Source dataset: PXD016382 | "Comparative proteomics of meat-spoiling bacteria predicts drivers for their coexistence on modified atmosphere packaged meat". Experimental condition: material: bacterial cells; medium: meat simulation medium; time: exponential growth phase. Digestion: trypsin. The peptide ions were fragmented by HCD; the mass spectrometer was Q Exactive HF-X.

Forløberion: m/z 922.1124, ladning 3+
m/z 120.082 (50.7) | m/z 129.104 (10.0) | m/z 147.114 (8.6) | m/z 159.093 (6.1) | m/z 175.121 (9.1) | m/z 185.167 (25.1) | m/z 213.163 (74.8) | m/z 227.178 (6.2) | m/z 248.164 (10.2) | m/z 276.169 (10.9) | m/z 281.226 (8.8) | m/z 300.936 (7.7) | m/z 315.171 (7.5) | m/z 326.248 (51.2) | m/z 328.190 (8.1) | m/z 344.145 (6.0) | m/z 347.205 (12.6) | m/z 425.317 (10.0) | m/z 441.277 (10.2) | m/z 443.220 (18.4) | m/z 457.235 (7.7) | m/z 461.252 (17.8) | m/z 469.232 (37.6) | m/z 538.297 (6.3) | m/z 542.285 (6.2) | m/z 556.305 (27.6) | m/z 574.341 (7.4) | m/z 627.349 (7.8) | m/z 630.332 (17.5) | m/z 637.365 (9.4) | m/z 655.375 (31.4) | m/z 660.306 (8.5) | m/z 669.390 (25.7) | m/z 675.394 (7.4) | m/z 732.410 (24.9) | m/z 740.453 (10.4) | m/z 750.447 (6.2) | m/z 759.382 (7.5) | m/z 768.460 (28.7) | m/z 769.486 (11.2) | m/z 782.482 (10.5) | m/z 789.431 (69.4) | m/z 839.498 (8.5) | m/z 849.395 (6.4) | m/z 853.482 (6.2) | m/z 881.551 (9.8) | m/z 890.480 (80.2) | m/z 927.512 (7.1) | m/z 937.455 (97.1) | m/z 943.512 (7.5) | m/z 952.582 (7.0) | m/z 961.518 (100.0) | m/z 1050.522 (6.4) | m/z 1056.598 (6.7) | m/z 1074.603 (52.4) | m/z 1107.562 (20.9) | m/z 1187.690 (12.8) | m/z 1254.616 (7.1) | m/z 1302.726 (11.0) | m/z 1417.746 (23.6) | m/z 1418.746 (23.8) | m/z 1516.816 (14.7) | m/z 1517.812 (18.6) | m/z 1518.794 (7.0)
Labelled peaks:
147.114  y1
937.455  y8
469.232  y8^2
1107.562  y10
129.104  y1-H2O
849.395  b16-NH3^2
120.082  imm F
159.093  imm W
Match: ANGFNVLHPMGWDAFGLPAEQYAMK (tentative)
Neutral mass: 2763.315 Da